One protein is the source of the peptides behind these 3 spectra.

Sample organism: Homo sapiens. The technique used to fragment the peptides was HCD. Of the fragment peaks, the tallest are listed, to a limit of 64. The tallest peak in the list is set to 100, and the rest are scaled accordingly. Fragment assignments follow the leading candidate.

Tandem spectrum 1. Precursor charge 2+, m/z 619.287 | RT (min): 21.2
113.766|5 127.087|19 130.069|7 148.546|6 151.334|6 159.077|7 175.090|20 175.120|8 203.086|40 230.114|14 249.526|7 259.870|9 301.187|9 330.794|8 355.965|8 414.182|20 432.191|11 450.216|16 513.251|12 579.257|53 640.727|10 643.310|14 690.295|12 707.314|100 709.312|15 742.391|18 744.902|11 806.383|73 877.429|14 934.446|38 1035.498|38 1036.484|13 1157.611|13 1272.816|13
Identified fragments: 175.120 = y1 | 450.216 = y3 | 579.257 = y4 | 707.314 = y5 | 806.383 = y6 | 877.429 = y7 | 934.446 = y8 | 1035.498 = y9 | 203.086 = b2 | 432.191 = b5 | 690.295 = y5-17 | 742.391 = y6-64 | 414.182 = b5-18 | 513.251 = b6-18 | 175.090 = a2 | 159.077 = internal TG | 230.114 = internal TGA
Sequences that fit:
#1 AMTGAVQEQM[+15.9949]R (prob. 0.99)

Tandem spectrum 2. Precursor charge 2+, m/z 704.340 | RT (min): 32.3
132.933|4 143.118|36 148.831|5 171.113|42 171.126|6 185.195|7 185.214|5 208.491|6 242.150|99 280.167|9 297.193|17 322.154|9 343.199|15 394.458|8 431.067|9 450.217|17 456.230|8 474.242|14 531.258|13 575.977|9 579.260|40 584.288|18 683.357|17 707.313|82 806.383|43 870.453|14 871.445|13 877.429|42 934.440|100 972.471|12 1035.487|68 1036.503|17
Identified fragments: 322.154 = y2 | 450.217 = y3 | 579.260 = y4 | 707.313 = y5 | 806.383 = y6 | 877.429 = y7 | 934.440 = y8 | 1035.487 = y9 | 171.113 = b2 | 242.150 = b3 | 474.242 = b5 | 531.258 = b6 | 456.230 = b5-18 | 584.288 = b7-18 | 683.357 = b8-18 | 143.118 = a2
Sequences that fit:
#1 GLAMTGAVQEQM[+15.9949]R (prob. 0.99)

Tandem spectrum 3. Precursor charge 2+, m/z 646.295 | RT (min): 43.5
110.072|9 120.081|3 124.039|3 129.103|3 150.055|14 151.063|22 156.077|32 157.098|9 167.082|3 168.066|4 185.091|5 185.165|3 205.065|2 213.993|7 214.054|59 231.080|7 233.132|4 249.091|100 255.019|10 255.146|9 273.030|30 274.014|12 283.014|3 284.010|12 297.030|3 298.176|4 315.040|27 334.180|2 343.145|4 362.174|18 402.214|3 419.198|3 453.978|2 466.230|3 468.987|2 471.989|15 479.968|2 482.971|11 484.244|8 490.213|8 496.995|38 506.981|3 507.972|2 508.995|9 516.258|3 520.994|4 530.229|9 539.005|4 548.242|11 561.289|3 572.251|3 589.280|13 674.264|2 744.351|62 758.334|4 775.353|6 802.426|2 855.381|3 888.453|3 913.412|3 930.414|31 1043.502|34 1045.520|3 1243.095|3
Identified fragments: 156.077 = y1 | 255.146 = y2 | 402.214 = y3 | 516.258 = y4 | 744.351 = y6 | 930.414 = y8 | 1043.502 = y9 | 249.091 = b2 | 362.174 = b3 | 419.198 = b4 | 548.242 = b5 | 855.381 = y7-18 | 185.091 = b2-64 | 231.080 = b2-18 | 298.176 = b3-64 | 484.244 = b5-64 | 530.229 = b5-18 | 334.180 = a3 | 343.145 = internal PMN | 490.213 = internal PMNF | 589.280 = internal PMNFV | 110.072 = imm(H) | 120.081 = imm(F)
Sequences that fit:
#1 TM[+15.9949]IGEPMNFVH (prob. 0.99)

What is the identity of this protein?
CDC42 small effector protein 1 (CDC42SE1, Q9NRR8).

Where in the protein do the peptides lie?
TMIGEPMNFVH (28-38), GLAMTGAVQEQMR (52-64), AMTGAVQEQMR (54-64).

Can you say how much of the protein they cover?
Residues covered: 24; residues in the protein: 79; coverage: 30%.